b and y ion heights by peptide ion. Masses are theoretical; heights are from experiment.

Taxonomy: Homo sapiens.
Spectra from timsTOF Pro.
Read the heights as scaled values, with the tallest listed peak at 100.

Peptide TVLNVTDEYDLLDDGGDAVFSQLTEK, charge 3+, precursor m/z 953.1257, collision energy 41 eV
276.155|58 "y(2)",377.203|48 "y(3)",428.250|41 "b(4)",490.287|48 "y(4)",527.319|7 "b(5)",618.346|45 "y(5)",628.366|43 "b(6)",705.378|41 "y(6)"
743.393|28 "b(7)",797.883|48 "y(15)^2+",852.446|100 "y(7)",951.515|54 "y(8)",1022.552|21 "y(9)",1035.499|27 "b(9)",1150.526|30 "b(10)",1263.610|38 "b(11)"
1272.585|49 "y(23)^2+",1376.694|41 "b(12)"

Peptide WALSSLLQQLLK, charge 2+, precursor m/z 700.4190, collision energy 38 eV
258.124|70 "b(2)",371.208|33 "b(3)",373.281|26 "y(3)",458.240|32 "b(4)",501.340|60 "y(4)",629.398|22 "y(5)",658.356|32 "b(6)",742.482|24 "y(6)"
771.440|63 "b(7)",855.566|57 "y(7)",899.499|35 "b(8)",942.598|19 "y(8)",1029.630|100 "y(9)",1142.714|65 "y(10)",1213.751|24 "y(11)"

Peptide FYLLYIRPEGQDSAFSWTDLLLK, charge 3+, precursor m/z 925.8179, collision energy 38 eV
311.139|73 "b(2)",373.281|55 "y(3)",424.223|76 "b(3)",537.307|92 "b(4)",561.813|86 "y(9)^2+",601.392|47 "y(5)",700.370|99 "b(5)",702.440|47 "y(6)"
748.383|79 "b(12)^2+",888.519|53 "y(7)",900.951|69 "b(15)^2+",903.949|81 "y(16)^2+",944.467|8 "b(16)^2+",969.556|37 "b(7)",975.551|18 "y(8)",982.000|100 "y(17)^2+"
1038.542|56 "y(18)^2+",1066.608|48 "b(8)",1120.073|71 "y(19)^2+",1122.619|42 "y(9)",1176.615|92 "y(20)^2+",1280.688|22 "y(11)",1395.715|67 "y(12)"

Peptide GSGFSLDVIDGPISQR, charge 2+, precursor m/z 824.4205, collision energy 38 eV
303.178|71 "y(2)",390.210|19 "y(3)",436.183|23 "b(5)",549.267|48 "b(6)",600.346|34 "y(5)",657.368|100 "y(6)",664.294|73 "b(7)",763.362|59 "b(8)"
772.395|67 "y(7)",876.446|30 "b(9)",885.479|35 "y(8)",984.547|27 "y(9)",991.473|27 "b(10)",1099.574|27 "y(10)",1212.658|11 "y(11)",1299.690|22 "y(12)"

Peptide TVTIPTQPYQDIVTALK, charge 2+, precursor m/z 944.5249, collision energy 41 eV
260.197|100 "y(2)",415.255|88 "b(4)",644.434|55 "y(6)",741.414|77 "b(7)",1147.636|90 "y(10)",1473.795|86 "y(13)"

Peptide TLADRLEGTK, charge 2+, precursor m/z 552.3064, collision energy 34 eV
703.410|67 "y(6)",799.431|13 "b(7)",818.437|97 "y(7)",856.452|97 "b(8)",889.474|54 "y(8)",957.500|100 "b(9)",1002.558|50 "y(9)"

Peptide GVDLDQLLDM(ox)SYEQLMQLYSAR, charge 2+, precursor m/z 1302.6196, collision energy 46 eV
333.188|50 "y(3)",496.251|100 "y(4)",609.336|50 "y(5)",628.294|49 "b(6)",737.394|51 "y(6)",741.378|14 "b(7)",854.462|28 "b(8)",868.435|67 "y(7)"
981.519|29 "y(8)",1109.577|22 "y(9)",1116.524|31 "b(10)",1488.715|54 "y(12)"

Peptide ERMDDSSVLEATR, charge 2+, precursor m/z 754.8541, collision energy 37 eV
476.246|54 "y(4)",532.218|100 "b(4)",775.431|52 "y(7)",862.463|86 "y(8)",1162.505|98 "b(10)",1223.557|60 "y(11)"

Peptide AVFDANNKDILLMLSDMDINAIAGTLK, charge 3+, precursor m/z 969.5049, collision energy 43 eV
418.266|95 "y(4)",433.208|34 "b(4)",488.230|45 "b(9)^2+",489.303|39 "y(5)",504.245|41 "b(5)",544.772|44 "b(10)^2+",601.314|48 "b(11)^2+",602.387|52 "y(6)"
618.288|25 "b(6)",657.856|100 "b(12)^2+",673.424|14 "y(7)",723.376|49 "b(13)^2+",731.385|29 "y(14)^2+",732.331|22 "b(7)",779.919|46 "b(14)^2+",787.467|29 "y(8)"
823.435|29 "b(15)^2+",860.426|28 "b(8)",880.948|25 "b(16)^2+",900.551|25 "y(9)",975.453|22 "b(9)",1015.578|27 "y(10)",1088.537|25 "b(10)",1146.619|24 "y(11)"
1153.064|65 "b(21)^2+",1201.621|30 "b(11)",1202.135|18 "y(22)^2+",1237.653|34 "y(23)^2+",1261.646|22 "y(12)",1314.705|24 "b(12)",1348.678|35 "y(13)",1461.762|11 "y(14)"

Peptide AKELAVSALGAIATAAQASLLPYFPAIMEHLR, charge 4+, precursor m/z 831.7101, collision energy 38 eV
425.262|47 "y(3)",470.777|87 "b(10)^2+",483.763|97 "y(8)^2+",506.295|61 "b(11)^2+",513.303|60 "b(5)",557.297|100 "y(9)^2+",562.837|90 "b(12)^2+",612.372|51 "b(6)"
684.398|56 "b(15)^2+",685.345|43 "y(5)",687.355|79 "y(11)^2+",743.897|66 "y(12)^2+",770.441|44 "b(8)",798.429|90 "y(6)",819.465|46 "b(18)^2+",869.466|23 "y(7)"
879.474|65 "y(15)^2+",883.525|62 "b(9)",940.546|33 "b(10)",943.503|77 "y(16)^2+",966.519|55 "y(8)",976.065|67 "b(21)^2+",1011.583|74 "b(11)",1014.540|73 "y(18)^2+"
1065.064|74 "y(19)^2+",1113.587|42 "y(9)",1124.667|33 "b(12)",1276.651|56 "y(10)",1373.703|59 "y(11)"

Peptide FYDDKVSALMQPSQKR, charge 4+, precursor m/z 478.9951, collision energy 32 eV
431.272|71 "y(3)",494.274|56 "y(8)^2+",518.305|76 "y(4)",541.193|60 "b(4)",615.357|100 "y(5)",743.416|89 "y(6)",744.404|65 "y(13)^2+",926.425|74 "b(8)"

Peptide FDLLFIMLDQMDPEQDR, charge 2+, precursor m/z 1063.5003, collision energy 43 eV
376.187|37 "b(3)",418.204|36 "y(3)",489.271|50 "b(4)",636.339|100 "b(5)",644.300|50 "y(5)",749.423|87 "b(6)",759.327|23 "y(6)",880.464|31 "b(7)"
890.367|29 "y(7)",993.548|24 "b(8)",1018.426|31 "y(8)",1133.453|34 "y(9)",1236.633|20 "b(10)",1367.674|46 "b(11)",1377.577|28 "y(11)",1482.701|20 "b(12)"
1490.661|36 "y(12)",1637.730|6 "y(13)"